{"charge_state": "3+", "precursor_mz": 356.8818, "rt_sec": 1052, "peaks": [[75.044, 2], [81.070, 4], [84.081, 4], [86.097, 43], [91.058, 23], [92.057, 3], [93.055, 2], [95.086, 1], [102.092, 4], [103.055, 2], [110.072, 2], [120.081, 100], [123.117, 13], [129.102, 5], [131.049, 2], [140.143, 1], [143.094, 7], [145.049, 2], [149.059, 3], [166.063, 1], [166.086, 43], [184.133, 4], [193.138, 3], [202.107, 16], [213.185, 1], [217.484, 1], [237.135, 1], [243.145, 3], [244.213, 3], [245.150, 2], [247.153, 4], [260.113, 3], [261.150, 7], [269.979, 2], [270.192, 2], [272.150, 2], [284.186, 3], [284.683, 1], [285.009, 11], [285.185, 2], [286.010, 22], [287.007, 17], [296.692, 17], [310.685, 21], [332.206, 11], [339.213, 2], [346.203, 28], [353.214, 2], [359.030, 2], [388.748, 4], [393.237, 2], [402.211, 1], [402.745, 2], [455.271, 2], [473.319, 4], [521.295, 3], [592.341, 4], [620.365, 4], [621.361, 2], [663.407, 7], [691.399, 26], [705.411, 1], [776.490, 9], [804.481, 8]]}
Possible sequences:
#1 VHRQVAIVF (very high, 99%)
PTMs: none | Monoisotopic mass: 1067.6240 Da | Precursor mass error: -0.4 ppm | Matched intensity: 57% | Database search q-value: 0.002 | Precursor neutral mass: 1067.624 Da
Fragment annotation: 86.10 (imm L/I) | 110.07 (imm H) | 120.08 (imm F) | 166.09 (y1) | 237.14 (b2) | 261.15 (b4 2+) | 310.69 (b5 2+) | 346.20 (b6 2+) | 393.24 (b3) | 402.75 (b7 2+) | 455.27 (internal RQVA) | 521.30 (b4) | 620.37 (b5) | 663.41 (a6) | 691.40 (b6) | 776.49 (a7) | 804.48 (b7)

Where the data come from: Source species: Homo sapiens. The peptides were measured without protease digestion. MS used: Q Exactive HF.